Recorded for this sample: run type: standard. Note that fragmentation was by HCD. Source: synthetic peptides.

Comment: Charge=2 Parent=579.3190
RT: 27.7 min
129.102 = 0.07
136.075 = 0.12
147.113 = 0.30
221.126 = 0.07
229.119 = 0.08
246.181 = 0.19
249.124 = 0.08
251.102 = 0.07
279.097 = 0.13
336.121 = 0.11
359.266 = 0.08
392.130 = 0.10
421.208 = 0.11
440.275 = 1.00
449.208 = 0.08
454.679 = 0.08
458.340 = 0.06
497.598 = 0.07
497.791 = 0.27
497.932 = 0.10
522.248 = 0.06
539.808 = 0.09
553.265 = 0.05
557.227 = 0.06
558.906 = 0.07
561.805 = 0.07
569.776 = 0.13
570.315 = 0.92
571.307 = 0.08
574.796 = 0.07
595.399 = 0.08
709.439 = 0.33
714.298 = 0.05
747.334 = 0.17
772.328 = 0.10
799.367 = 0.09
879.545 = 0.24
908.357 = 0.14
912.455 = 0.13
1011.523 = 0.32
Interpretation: YDGINHVIVK [0.99]
Monoisotopic mass: 1156.6241 Da
Error: -0.5 ppm
Matched intensity: 73%
Cleavages seen: 9 of 9
Residues whose order the peaks leave open: none
Ion assignments: y1-18 at 129.102, immonium Y at 136.075, y1 at 147.113, y2 at 246.181, a2 at 251.102, b2 at 279.097, b3 at 336.121, y3 at 359.266, a4 at 421.208, y8^2 at 440.275, b4 at 449.208, y4 at 458.340, y9^2 at 497.791, prec-18^2 at 570.315, y5 at 595.399, y6 at 709.439, b7 at 799.367, y8 at 879.545, b8 at 912.455, b9 at 1011.523